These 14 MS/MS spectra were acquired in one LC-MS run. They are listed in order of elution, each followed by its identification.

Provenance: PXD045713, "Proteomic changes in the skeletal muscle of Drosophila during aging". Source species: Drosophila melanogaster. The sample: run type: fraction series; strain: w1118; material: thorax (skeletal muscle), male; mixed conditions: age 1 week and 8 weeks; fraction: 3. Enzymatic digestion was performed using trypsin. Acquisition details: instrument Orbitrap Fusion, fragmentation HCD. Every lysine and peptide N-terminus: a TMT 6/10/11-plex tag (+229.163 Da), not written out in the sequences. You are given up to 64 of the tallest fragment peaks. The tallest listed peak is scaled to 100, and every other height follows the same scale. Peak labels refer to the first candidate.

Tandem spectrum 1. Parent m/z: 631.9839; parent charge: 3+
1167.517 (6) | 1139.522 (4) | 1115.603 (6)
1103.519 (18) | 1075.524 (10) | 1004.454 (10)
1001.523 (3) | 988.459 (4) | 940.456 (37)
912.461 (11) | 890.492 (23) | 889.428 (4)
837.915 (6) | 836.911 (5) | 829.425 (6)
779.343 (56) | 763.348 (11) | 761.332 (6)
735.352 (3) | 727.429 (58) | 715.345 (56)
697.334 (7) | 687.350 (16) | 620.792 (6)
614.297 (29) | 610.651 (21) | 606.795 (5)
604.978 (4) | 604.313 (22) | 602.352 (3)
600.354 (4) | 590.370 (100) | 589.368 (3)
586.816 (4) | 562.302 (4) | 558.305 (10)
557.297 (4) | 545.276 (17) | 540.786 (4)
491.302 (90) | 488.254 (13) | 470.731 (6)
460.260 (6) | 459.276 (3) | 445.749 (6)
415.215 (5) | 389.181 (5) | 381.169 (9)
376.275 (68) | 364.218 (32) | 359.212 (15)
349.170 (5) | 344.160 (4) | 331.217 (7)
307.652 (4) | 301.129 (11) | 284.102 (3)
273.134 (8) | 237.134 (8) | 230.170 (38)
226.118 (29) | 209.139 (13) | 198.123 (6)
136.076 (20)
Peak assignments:
- 136.076: imm. Y
- 198.123: internal PQ-CO
- 209.139: internal HV-CO
- 226.118: internal PQ
- 230.170: whole tag
- 237.134: internal HV
- 273.134: internal YH-CO
- 301.129: internal YH
- 331.217: a1
- 359.212: b1
- 364.218: y4++
- 376.275: y1
- 389.181: internal PQY
- 445.749: y5++
- 460.260: a2
- 488.254: b2
- 491.302: y2
- 545.276: b3
- 558.305: y7++
- 590.370: y3
- 610.651: parent-CH4SO+++
- 614.297: b4-H2O
- 715.345: b5-CH4SO
- 727.429: y4
- 761.332: b5-H2O
- 779.343: b5
- 890.492: y5
- 940.456: b7-CH4SO
- 1001.523: y6-NH3
- 1004.454: b7
- 1103.519: b8-CH4SO
- 1115.603: y7
- 1139.522: a8
- 1167.517: b8
First choice: EEGSM[+15.9949]PQYHVDK (prob. 0.99)
Explained intensity: 82%

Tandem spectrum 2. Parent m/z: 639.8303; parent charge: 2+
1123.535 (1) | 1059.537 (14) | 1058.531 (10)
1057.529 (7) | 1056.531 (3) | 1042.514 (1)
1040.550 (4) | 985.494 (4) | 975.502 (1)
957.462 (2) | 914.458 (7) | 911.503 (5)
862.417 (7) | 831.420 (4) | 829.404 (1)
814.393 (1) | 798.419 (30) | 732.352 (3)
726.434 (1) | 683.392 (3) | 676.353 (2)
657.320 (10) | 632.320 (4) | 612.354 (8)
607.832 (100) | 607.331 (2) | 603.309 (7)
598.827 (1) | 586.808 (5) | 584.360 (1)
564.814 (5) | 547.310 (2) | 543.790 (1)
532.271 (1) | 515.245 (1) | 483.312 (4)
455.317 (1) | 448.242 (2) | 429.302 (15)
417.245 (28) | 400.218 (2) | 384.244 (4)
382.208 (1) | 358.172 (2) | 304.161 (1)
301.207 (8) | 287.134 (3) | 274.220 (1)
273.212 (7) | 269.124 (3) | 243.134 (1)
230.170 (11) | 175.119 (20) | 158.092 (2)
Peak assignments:
- 158.092: y1-NH3
- 175.119: y1
- 230.170: whole tag
- 273.212: a1
- 287.134: y2-NH3
- 301.207: b1
- 304.161: y2
- 384.244: b2-CH4SO
- 400.218: y3-NH3
- 417.245: y3
- 448.242: b2
- 483.312: b3-CH4SO
- 515.245: y4-NH3
- 532.271: y4
- 547.310: b3
- 603.309: y5
- 607.832: parent-CH4SO++
- 612.354: b4-CH4SO
- 676.353: b4
- 683.392: b5-CH4SO
- 732.352: y6
- 798.419: b6-CH4SO
- 814.393: y7-NH3
- 831.420: y7
- 862.417: b6
- 911.503: b7-CH4SO
- 914.458: y8-CH4SO
- 975.502: b7
- 1040.550: b8-CH4SO
First choice: AM[+15.9949]VEADLER (prob. 0.99)
Explained intensity: 73%

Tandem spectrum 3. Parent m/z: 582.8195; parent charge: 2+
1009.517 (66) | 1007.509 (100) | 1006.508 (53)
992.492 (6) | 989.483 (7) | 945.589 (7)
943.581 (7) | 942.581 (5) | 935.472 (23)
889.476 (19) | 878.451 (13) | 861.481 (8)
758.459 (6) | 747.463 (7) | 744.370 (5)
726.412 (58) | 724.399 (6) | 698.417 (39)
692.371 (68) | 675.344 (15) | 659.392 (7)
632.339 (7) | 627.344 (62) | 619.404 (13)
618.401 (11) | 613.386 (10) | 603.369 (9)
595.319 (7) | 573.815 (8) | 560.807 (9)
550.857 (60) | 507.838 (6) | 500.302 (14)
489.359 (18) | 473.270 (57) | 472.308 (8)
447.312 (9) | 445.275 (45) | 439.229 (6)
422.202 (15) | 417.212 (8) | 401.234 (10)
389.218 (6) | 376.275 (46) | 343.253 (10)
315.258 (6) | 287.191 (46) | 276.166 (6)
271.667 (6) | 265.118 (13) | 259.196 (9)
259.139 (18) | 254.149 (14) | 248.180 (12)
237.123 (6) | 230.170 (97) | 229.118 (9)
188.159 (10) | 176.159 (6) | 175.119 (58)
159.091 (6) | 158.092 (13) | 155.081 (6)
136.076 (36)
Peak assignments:
- 136.076: imm. Y
- 155.081: internal PG
- 158.092: y1-NH3
- 159.091: imm. W
- 175.119: y1
- 230.170: whole tag
- 237.123: internal YT-CO
- 254.149: internal PGV
- 259.139: y2-NH3
- 259.196: a1
- 265.118: internal YT
- 276.166: y2
- 287.191: b1
- 417.212: internal PGVY
- 422.202: y3-NH3
- 439.229: y3
- 445.275: a2
- 473.270: b2
- 573.815: parent-H2O++
- 595.319: y5
- 627.344: b4
- 675.344: y6-NH3
- 692.371: y6
- 698.417: a5
- 726.412: b5
- 861.481: a6
- 878.451: y7
- 889.476: b6
First choice: GWPGVYTR (prob. 0.99)
Explained intensity: 56%

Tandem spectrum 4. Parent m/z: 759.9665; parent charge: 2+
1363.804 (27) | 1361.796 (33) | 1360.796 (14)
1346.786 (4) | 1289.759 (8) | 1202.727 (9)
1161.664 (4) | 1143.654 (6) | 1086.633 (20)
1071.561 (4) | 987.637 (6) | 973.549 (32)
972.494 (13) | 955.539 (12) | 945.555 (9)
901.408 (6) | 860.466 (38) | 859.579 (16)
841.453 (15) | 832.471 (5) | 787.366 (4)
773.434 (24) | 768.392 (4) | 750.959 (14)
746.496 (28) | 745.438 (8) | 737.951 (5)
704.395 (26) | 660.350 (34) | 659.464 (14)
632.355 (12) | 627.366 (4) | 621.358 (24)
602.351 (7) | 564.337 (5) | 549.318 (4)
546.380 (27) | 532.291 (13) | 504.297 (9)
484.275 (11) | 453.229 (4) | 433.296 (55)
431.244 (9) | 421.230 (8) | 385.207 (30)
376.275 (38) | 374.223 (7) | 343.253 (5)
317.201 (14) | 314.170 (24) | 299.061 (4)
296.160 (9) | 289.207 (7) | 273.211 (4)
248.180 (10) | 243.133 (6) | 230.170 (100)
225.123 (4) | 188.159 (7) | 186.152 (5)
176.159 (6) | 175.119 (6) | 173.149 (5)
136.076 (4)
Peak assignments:
- 230.170: whole tag
- 289.207: a1
- 317.201: b1
- 374.223: b2
- 376.275: y1
- 431.244: b3
- 433.296: y2
- 504.297: a4
- 532.291: b4
- 546.380: y3
- 632.355: a5
- 659.464: y4
- 660.350: b5
- 745.438: a6
- 746.496: y5
- 750.959: parent-H2O++
- 773.434: b6
- 832.471: a7
- 859.579: y6
- 860.466: b7
- 945.555: a8
- 955.539: b8-H2O
- 973.549: b8
- 987.637: y7
- 1086.633: b9
- 1143.654: b10
- 1202.727: y10
First choice: SGGTQLSLIGK (prob. 0.99)
Explained intensity: 61%

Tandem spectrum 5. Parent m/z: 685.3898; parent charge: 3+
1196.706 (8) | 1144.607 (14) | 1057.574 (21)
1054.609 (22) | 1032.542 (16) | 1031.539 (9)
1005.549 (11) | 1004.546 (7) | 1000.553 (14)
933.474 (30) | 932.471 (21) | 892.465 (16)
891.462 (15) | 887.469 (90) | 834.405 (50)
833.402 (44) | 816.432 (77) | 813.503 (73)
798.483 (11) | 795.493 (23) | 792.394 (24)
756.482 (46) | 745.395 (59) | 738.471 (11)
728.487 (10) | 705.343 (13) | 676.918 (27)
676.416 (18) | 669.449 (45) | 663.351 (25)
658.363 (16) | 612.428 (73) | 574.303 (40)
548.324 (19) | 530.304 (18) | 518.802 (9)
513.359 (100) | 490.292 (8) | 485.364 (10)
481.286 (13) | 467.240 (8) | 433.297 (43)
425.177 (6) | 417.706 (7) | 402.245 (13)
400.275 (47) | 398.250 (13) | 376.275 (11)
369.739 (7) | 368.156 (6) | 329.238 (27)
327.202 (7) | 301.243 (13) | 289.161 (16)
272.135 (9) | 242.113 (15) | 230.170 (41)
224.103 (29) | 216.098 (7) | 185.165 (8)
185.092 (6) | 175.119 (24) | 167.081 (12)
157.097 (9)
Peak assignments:
- 157.097: internal VG
- 167.081: internal PS-H2O
- 175.119: y1
- 185.092: internal PS
- 216.098: internal SQ
- 224.103: internal SGP-H2O
- 230.170: whole tag
- 242.113: internal SGP
- 272.135: y2-NH3
- 289.161: y2
- 301.243: a1
- 329.238: b1
- 400.275: b2
- 402.245: y3
- 485.364: a3
- 513.359: b3
- 530.304: y4
- 612.428: b4
- 658.363: y5
- 669.449: b5
- 728.487: a6
- 738.471: b6-H2O
- 745.395: y6
- 756.482: b6
- 795.493: b7-H2O
- 813.503: b7
- 816.432: y7
- 887.469: y8
- 1000.553: y9
- 1054.609: b10
- 1057.574: y10
- 1144.607: y11
First choice: VAIVGSGPSGLAASQQLNR (prob. 0.99)
Explained intensity: 64%
Likely also present: QTDM[+15.9949]QVVIVEDDGK, charge 3, m/z 684.36; its peaks: y1 376.275, y2 433.297, y3 548.324, b3 574.303, y4 663.351, y5 792.394, y6 891.462, y7 1004.546

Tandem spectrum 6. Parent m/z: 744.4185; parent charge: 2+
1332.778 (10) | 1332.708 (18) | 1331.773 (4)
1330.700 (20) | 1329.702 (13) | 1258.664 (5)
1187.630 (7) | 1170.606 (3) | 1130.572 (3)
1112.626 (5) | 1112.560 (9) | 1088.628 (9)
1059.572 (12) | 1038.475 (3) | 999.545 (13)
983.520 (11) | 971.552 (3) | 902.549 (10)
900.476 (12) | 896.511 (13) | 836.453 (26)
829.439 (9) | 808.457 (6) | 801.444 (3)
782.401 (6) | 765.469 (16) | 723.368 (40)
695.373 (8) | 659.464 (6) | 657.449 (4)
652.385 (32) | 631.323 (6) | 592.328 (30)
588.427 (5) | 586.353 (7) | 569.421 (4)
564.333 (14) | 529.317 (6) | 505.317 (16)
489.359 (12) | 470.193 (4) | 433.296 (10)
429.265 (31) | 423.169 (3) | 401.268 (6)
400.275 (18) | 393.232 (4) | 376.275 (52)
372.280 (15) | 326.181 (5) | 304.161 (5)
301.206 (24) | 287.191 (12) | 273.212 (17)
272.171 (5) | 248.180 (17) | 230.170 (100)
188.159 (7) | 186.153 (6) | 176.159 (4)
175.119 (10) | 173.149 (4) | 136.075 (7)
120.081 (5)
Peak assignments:
- 120.081: imm. F
- 136.075: imm. Y
- 230.170: whole tag
- 273.212: a1
- 301.206: b1
- 376.275: y1
- 401.268: a2
- 423.169: internal QYM
- 429.265: b2
- 505.317: y2
- 564.333: a3
- 592.328: b3
- 652.385: y3
- 695.373: a4
- 723.368: b4
- 765.469: y4
- 808.457: a5
- 836.453: b5
- 896.511: y5
- 983.520: b6
- 1059.572: y6
- 1112.560: b7
- 1170.606: y7-NH3
- 1187.630: y7
First choice: AQYMIFEK (prob. 0.99)
Explained intensity: 60%

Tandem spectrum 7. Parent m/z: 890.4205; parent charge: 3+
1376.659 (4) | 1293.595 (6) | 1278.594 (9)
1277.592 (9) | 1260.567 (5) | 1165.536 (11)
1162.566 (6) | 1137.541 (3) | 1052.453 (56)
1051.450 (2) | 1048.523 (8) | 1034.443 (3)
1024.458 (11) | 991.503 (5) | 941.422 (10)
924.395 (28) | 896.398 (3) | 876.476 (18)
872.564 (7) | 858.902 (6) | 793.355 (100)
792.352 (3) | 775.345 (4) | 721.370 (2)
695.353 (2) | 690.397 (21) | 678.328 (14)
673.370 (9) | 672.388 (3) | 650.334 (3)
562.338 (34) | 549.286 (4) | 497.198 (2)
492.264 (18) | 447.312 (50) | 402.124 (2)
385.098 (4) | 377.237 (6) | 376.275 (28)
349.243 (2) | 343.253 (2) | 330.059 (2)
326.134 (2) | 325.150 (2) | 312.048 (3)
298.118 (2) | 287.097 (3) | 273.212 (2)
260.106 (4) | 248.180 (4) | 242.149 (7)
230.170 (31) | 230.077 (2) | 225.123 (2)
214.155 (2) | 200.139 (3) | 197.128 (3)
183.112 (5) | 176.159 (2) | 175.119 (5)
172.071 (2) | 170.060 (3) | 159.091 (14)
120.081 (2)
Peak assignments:
- 120.081: imm. F
- 159.091: imm. W
- 172.071: internal NG
- 214.155: internal QI-CO
- 230.077: internal DN
- 230.170: whole tag
- 242.149: internal QI
- 260.106: internal MQ
- 287.097: internal DNG
- 349.243: a1
- 376.275: y1
- 377.237: b1
- 402.124: internal DNGD
- 447.312: y2
- 492.264: b2
- 549.286: b3
- 562.338: y3
- 650.334: a4
- 672.388: y4-H2O
- 673.370: y4-NH3
- 678.328: b4
- 690.397: y4
- 775.345: b5-H2O
- 793.355: b5
- 876.476: y5
- 896.398: a6
- 924.395: b6
- 991.503: y6
- 1024.458: a7
- 1034.443: b7-H2O
- 1048.523: y7
- 1052.453: b7
- 1137.541: a8
- 1162.566: y8
- 1165.536: b8
- 1260.567: y9-NH3
- 1277.592: y9
- 1278.594: y9 13C
- 1293.595: b9
- 1376.659: y10
First choice: FDGEDMQIQVDNGDWQDAK (prob. 0.99)
Explained intensity: 87%

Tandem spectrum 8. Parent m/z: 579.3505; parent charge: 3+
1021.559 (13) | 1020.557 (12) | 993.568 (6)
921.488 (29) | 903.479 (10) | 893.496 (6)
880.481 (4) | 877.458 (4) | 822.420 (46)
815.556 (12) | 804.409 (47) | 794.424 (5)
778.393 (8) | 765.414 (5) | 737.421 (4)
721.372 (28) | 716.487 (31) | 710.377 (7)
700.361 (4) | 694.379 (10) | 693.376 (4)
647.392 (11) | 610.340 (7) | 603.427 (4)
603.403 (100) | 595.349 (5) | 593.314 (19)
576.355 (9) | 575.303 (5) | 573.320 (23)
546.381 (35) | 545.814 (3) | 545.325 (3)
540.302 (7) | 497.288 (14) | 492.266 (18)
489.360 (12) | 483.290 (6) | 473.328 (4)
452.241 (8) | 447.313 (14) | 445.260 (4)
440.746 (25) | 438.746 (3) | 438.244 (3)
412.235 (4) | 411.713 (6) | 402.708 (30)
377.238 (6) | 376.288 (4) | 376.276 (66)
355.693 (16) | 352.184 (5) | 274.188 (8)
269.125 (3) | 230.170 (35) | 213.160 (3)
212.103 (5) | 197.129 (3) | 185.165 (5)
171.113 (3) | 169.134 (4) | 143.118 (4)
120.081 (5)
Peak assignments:
- 120.081: imm. F
- 143.118: internal LG-CO
- 171.113: internal LG
- 185.165: internal VL-CO
- 213.160: internal VL
- 230.170: whole tag
- 376.276: y1
- 377.238: b1
- 489.360: y2
- 492.266: b2
- 546.381: y3
- 575.303: b3-H2O
- 593.314: b3
- 603.403: y4
- 693.376: a4
- 716.487: y5
- 721.372: b4
- 794.424: a5
- 804.409: b5-H2O
- 815.556: y6
- 822.420: b5
- 893.496: a6
- 903.479: b6-H2O
- 921.488: b6
- 1020.557: b7
- 1021.559: b7 13C
First choice: FDTQTVVLGGIK (prob. 0.99)
Explained intensity: 66%

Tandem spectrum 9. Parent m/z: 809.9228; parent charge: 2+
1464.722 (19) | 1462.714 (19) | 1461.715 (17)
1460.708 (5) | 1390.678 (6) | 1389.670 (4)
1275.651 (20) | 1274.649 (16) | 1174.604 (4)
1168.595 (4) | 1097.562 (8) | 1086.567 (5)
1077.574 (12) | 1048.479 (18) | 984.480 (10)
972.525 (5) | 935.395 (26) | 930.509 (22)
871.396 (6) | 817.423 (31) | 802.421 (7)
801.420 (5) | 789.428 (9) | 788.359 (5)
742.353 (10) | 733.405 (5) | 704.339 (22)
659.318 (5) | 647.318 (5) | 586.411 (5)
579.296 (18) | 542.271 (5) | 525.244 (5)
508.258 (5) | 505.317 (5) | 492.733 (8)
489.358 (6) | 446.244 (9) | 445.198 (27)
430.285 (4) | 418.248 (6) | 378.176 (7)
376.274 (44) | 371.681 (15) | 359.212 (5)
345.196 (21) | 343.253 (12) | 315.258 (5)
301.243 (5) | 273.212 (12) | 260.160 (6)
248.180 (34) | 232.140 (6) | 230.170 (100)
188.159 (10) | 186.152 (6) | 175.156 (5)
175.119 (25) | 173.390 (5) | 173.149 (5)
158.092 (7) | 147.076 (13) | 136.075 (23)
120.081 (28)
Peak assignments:
- 120.081: imm. F
- 136.075: imm. Y
- 158.092: y1-NH3
- 175.119: y1
- 230.170: whole tag
- 232.140: y2
- 345.196: b1
- 378.176: y3-NH3
- 418.248: a2
- 446.244: b2
- 525.244: y4-NH3
- 542.271: y4
- 647.318: b4
- 704.339: b5
- 789.428: a6
- 802.421: y6
- 817.423: b6
- 930.509: b7
- 972.525: y8
- 1077.574: b8
- 1086.567: y9
- 1274.649: y11
- 1275.651: y11 13C
First choice: DTSNGLLFFYGR (prob. 0.99)
Explained intensity: 48%

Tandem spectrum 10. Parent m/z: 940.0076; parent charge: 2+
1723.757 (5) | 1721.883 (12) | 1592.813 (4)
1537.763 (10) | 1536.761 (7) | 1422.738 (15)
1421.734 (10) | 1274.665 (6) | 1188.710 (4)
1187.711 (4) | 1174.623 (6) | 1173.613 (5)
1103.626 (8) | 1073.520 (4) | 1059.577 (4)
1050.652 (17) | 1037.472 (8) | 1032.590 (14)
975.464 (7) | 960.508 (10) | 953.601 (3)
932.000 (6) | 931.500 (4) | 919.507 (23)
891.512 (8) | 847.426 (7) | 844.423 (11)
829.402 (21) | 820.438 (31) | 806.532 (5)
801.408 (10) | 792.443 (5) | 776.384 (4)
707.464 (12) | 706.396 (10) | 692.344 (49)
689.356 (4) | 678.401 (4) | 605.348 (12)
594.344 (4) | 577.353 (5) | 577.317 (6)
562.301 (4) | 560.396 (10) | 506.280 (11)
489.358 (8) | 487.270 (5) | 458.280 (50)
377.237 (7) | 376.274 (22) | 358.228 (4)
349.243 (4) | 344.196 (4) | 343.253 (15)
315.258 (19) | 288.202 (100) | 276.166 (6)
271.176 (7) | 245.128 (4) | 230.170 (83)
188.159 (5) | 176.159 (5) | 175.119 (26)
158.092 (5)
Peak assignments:
- 158.092: y1-NH3
- 175.119: y1
- 230.170: whole tag
- 271.176: y2-NH3
- 288.202: y2
- 315.258: a1
- 343.253: b1
- 458.280: b2
- 577.353: a3
- 605.348: b3
- 678.401: a4
- 689.356: y6
- 706.396: b4
- 776.384: y7
- 792.443: a5
- 820.438: b5
- 847.426: y8
- 891.512: a6
- 919.507: b6
- 931.500: parent-NH3++
- 932.000: parent-NH3++ 13C
- 960.508: y9
- 1032.590: b7
- 1059.577: y10
- 1103.626: b8
- 1173.613: y11
- 1174.623: y11 13C
- 1274.665: y12
- 1421.734: y13
- 1422.738: y13 13C
- 1536.761: y14
- 1537.763: y14 13C
First choice: IDFTNVLASGTQDIR (prob. 0.99)
Explained intensity: 65%
Likely also present: FEADHPFVFAIK, charge 2, m/z 940.02; its peaks: y1 376.274, y2 489.358, b2 506.280, y3 560.396, b3 577.317, b4 692.344, y4 707.464, y5 806.532, b5 829.402, y6 953.601, y7 1050.652, b7 1073.520, y8 1187.711

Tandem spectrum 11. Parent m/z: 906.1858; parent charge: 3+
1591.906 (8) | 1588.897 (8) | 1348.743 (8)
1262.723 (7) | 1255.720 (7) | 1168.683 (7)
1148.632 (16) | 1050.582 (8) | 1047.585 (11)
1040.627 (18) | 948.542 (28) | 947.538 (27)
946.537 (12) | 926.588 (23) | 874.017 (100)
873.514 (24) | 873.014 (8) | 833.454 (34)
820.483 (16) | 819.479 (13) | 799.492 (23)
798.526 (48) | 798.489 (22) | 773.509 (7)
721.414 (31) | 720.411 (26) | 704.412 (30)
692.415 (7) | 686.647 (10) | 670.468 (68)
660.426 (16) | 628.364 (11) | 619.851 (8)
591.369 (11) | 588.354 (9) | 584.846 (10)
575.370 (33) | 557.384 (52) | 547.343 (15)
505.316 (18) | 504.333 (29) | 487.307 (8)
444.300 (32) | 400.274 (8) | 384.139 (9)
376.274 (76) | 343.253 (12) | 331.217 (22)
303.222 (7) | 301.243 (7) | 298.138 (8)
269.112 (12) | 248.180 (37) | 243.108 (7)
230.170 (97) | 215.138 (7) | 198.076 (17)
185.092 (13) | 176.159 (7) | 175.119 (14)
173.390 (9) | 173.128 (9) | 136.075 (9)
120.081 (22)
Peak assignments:
- 230.170: whole tag
- 343.253: b1
- 376.274: y1
- 444.300: b2
- 487.307: y2-NH3
- 504.333: y2
- 557.384: b3
- 575.370: y3
- 670.468: b4
- 704.412: y4
- 798.526: b5
- 833.454: y5
- 926.588: b6
- 946.537: y6
- 1040.627: b7
- 1047.585: y7
- 1148.632: y8
- 1168.683: b8
- 1255.720: b9
- 1348.743: y10
First choice: ITLIQQNQSISITTLEEAQK (prob. 0.99)
Explained intensity: 47%

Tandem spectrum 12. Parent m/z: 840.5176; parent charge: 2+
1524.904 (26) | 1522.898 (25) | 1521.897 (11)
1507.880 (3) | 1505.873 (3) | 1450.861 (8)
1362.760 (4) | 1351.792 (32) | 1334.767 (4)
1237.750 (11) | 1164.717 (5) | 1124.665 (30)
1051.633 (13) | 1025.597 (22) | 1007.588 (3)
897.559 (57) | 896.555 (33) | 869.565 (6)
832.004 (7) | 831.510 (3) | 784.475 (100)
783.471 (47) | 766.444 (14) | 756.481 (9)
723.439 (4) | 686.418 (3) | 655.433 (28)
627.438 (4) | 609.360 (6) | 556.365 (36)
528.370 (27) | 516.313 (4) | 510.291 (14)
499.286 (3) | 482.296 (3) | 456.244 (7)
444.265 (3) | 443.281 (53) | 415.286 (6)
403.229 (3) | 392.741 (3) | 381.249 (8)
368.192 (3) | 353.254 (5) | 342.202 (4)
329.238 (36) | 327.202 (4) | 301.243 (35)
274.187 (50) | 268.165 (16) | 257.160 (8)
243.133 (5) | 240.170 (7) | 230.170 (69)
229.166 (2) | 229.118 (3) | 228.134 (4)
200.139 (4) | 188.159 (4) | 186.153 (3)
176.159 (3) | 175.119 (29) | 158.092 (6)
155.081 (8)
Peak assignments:
- 155.081: internal PG
- 158.092: y1-NH3
- 175.119: y1
- 200.139: internal NI-CO
- 228.134: internal NI
- 229.118: internal VE
- 230.170: whole tag
- 243.133: internal EI
- 257.160: y2-NH3
- 268.165: internal IPG
- 274.187: y2
- 301.243: a1
- 327.202: internal NIV
- 329.238: b1
- 342.202: internal IVE
- 381.249: internal IPGI
- 403.229: y3
- 415.286: a2
- 443.281: b2
- 456.244: internal NIVE
- 499.286: y4-NH3
- 510.291: internal PGILE
- 516.313: y4
- 528.370: a3
- 556.365: b3
- 609.360: internal PGILEV
- 627.438: a4
- 655.433: b4
- 686.418: y6
- 756.481: a5
- 766.444: y7-NH3
- 783.471: y7
- 784.475: b5
- 831.510: parent-H2O++
- 832.004: parent-NH3++
- 869.565: a6
- 896.555: y8
- 897.559: b6
- 1007.588: y9-H2O
- 1025.597: y9
- 1051.633: b8
- 1124.665: y10
- 1164.717: b9
- 1237.750: y11
- 1334.767: y12-NH3
- 1351.792: y12
First choice: VNIVEIPGILEVR (prob. 0.99)
Explained intensity: 88%

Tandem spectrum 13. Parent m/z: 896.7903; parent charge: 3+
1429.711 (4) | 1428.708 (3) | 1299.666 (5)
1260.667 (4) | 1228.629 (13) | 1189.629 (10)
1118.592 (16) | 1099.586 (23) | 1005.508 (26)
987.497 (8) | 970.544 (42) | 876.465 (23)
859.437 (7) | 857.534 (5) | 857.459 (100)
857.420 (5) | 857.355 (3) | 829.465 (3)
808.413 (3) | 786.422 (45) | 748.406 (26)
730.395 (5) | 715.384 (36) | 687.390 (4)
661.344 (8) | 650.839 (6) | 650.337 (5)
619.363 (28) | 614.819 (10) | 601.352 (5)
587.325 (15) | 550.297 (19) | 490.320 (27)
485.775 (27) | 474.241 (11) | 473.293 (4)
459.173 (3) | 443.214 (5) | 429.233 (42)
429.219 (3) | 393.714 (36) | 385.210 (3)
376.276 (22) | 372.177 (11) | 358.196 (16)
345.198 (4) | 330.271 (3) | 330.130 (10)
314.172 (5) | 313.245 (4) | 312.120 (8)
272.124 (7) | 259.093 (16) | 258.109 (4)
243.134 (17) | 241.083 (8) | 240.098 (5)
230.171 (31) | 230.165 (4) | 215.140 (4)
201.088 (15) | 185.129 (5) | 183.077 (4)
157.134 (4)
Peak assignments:
- 157.134: internal AL-CO
- 183.077: internal EA-H2O
- 185.129: internal AL
- 201.088: internal EA
- 215.140: internal EL-CO
- 230.171: whole tag
- 240.098: internal EQ-H2O
- 241.083: internal EE-H2O
- 243.134: internal EL
- 258.109: internal EQ
- 259.093: internal EE
- 272.124: internal AEA
- 312.120: internal EEA-H2O
- 314.172: internal ALE
- 330.130: internal EEA
- 345.198: b1
- 372.177: internal LEE
- 376.276: y1
- 385.210: internal AALE
- 443.214: internal ALEE
- 459.173: internal EEAE
- 473.293: y2-NH3
- 474.241: b2
- 490.320: y2
- 587.325: b3
- 601.352: y3-H2O
- 619.363: y3
- 687.390: a4
- 715.384: b4
- 730.395: y4-H2O
- 748.406: y4
- 786.422: b5
- 829.465: a6
- 857.459: b6
- 859.437: y5-NH3
- 876.465: y5
- 970.544: b7
- 987.497: y16++
- 1005.508: y6
- 1099.586: b8
- 1118.592: y7
- 1189.629: y8
- 1228.629: b9
- 1260.667: y9
- 1299.666: b10
- 1428.708: b11
- 1429.711: b11 13C
First choice: DELQAALEEAEAALEQEENK (prob. 0.99)
Explained intensity: 77%

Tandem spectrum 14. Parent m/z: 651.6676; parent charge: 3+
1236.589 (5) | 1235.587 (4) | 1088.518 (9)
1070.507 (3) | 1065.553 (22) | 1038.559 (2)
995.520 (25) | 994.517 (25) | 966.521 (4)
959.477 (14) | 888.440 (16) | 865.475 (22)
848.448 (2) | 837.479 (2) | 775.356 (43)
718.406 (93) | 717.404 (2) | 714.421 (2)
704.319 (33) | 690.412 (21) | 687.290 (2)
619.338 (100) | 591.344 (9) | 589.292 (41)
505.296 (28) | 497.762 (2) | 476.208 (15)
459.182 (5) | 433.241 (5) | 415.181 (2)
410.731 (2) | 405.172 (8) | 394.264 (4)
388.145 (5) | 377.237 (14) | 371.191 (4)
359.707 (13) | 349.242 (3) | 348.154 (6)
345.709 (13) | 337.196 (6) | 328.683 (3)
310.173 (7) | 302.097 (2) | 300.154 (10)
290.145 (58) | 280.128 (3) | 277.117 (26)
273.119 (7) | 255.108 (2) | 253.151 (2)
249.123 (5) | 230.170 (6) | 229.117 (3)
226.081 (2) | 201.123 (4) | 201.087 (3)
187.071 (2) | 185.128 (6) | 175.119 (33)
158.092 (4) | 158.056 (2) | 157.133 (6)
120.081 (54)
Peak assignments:
- 120.081: imm. F
- 157.133: internal AL-CO
- 158.092: y1-NH3
- 175.119: y1
- 185.128: internal AL
- 187.071: internal AD
- 201.087: internal EA
- 201.123: internal DI-CO
- 229.117: internal DI
- 230.170: whole tag
- 249.123: internal FE-CO
- 273.119: y2-NH3
- 277.117: internal FE
- 290.145: y2
- 300.154: internal LAD
- 302.097: internal ADD
- 348.154: internal FEA
- 349.242: a1
- 371.191: internal ALAD
- 377.237: b1
- 388.145: y3-NH3
- 405.172: y3
- 415.181: internal DIAD
- 459.182: y4-NH3
- 476.208: y4
- 505.296: b2
- 589.292: y5
- 591.344: a3
- 619.338: b3
- 687.290: y6-NH3
- 690.412: a4
- 704.319: y6
- 718.406: b4
- 775.356: y7
- 837.479: a5
- 848.448: b5-NH3
- 865.475: b5
- 888.440: y8
- 959.477: y9
- 966.521: a6
- 994.517: b6
- 995.520: b6 13C
- 1065.553: b7
- 1070.507: y10-H2O
- 1088.518: y10
- 1235.587: y11
- 1236.589: y11 13C
First choice: FQNVFEALADIADDR (prob. 0.99)
Explained intensity: 92%